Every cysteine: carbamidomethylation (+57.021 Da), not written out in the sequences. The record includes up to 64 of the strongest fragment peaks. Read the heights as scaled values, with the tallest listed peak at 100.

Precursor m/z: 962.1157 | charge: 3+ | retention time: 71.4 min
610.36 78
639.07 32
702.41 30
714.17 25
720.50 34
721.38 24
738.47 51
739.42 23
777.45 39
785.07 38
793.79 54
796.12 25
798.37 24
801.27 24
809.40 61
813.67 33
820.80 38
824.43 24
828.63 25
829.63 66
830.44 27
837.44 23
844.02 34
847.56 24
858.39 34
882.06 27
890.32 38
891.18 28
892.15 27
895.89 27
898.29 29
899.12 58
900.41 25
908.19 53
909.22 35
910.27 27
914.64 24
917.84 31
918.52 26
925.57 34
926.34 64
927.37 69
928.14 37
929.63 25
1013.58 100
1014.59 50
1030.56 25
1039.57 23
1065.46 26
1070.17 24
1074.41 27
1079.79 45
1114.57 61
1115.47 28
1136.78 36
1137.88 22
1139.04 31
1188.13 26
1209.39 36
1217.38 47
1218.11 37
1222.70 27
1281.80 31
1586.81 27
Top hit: [-17.0265]-QAIDSDNNQTGQM[+15.9949]LAALTGFAQGTFASK
Certainty: 90%
Modified residues: cyclisation to pyroglutamate on the N-terminus and oxidation on M13; Calculated mass: 2883.3345 Da; Precursor mass error: -3.2 ppm; Matched intensity: 39%; Cleavages seen: 11 of 27; Protein's organism: Pseudomonas putida; Precursor neutral mass: 2883.325 Da; Order not shown by the fragments: Q1-D6, N8-T10, G11-A15, G19-F20, G23-T24, F25-K28
Peak labels:
610.36 78 y_6
639.07 32 unassigned
702.41 30 unassigned
714.17 25 unassigned
720.50 34 unassigned
721.38 24 unassigned
738.47 51 y_7
739.42 23 y_7 isotope
777.45 39 unassigned
785.07 38 b_15-H2O++
793.79 54 b_15++
796.12 25 unassigned
798.37 24 unassigned
801.27 24 unassigned
809.40 61 y_8
813.67 33 unassigned
820.80 38 unassigned
824.43 24 b_8-NH3
828.63 25 unassigned
829.63 66 b_16++
830.44 27 unassigned
837.44 23 unassigned
844.02 34 unassigned
847.56 24 unassigned
858.39 34 unassigned
882.06 27 unassigned
890.32 38 unassigned
891.18 28 unassigned
892.15 27 unassigned
895.89 27 unassigned
898.29 29 unassigned
899.12 58 unassigned
900.41 25 unassigned
908.19 53 y_18++
909.22 35 unassigned
910.27 27 unassigned
914.64 24 unassigned
917.84 31 unassigned
918.52 26 unassigned
925.57 34 unassigned
926.34 64 unassigned
927.37 69 unassigned
928.14 37 unassigned
929.63 25 unassigned
1013.58 100 y_10
1014.59 50 y_10 isotope
1030.56 25 unassigned
1039.57 23 unassigned
1065.46 26 unassigned
1070.17 24 unassigned
1074.41 27 b_21++
1079.79 45 y_21++
1114.57 61 y_11
1115.47 28 y_11 isotope
1136.78 36 y_22++
1137.88 22 unassigned
1139.04 31 unassigned
1188.13 26 unassigned
1209.39 36 unassigned
1217.38 47 b_24++
1218.11 37 unassigned
1222.70 27 unassigned
1281.80 31 b_25-H2O++
1586.81 27 b_15

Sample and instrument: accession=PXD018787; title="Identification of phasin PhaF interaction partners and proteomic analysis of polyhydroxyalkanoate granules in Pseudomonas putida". The sample originates from Pseudomonas putida KT2440. The sample: strain: KT2440; material: PHA granules; medium: M63 nitrogen-limited minimal medium with 15 mM sodium octanoate; time: 24 hours; extract: sucrose gradient granule isolation. enzyme=trypsin. Measured on LTQ Orbitrap Velos (CID). Expect fragment mass errors of up to 0.5 m/z.